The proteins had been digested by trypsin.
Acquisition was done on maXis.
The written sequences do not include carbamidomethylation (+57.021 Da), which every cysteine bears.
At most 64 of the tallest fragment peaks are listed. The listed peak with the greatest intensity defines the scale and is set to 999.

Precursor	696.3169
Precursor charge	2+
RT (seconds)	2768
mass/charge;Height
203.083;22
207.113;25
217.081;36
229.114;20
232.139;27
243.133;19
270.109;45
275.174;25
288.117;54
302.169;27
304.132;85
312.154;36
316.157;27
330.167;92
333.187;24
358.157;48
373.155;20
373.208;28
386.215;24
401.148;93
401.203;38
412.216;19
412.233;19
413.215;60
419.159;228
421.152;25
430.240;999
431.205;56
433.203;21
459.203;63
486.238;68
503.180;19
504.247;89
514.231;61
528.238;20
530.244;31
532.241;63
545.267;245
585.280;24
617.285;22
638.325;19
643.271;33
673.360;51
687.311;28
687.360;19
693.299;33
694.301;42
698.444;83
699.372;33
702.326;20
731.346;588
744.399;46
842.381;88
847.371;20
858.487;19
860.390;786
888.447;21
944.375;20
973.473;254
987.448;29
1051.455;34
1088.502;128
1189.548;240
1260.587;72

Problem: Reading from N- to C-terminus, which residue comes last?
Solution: Arginine (R).

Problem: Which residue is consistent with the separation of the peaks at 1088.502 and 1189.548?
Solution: The separation is 101.046, consistent with threonine (T) at residue mass 101.048.

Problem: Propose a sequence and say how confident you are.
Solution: MATDIEWDPTGR (99%)

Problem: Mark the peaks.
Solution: 203.083 [b2] | 217.081 [TD internal] | 232.139 [y2] | 243.133 [IE internal] | 270.109 [ATD-H2O internal] | 288.117 [ATD internal] | 304.132 [b3] | 312.154 [TDI-H2O internal] | 330.167 [TDI internal] | 333.187 [y3] | 358.157 [DIE internal] | 401.148 [b4-H2O] | 401.203 [ATDI internal] | 412.233 [y4-H2O] | 413.215 [y4-NH3] | 419.159 [b4] | 430.240 [y4] | 504.247 [a5] | 514.231 [b5-H2O] | 528.238 [y5-NH3] | 532.241 [b5] | 545.267 [y5] | 643.271 [b6-H2O] | 687.311 [p-H2O^2+] | 731.346 [y6] | 842.381 [y7-H2O] | 847.371 [b7] | 860.390 [y7] | 944.375 [b8-H2O] | 973.473 [y8] | 1088.502 [y9] | 1189.548 [y10] | 1260.587 [y11]

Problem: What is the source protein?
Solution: Eukaryotic translation initiation factor 3 subunit B (TIF3B1, Q9C5Z1), residues 554 to 565; it is shared, with other genes numbering 5.

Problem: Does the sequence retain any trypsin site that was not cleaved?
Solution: Zero.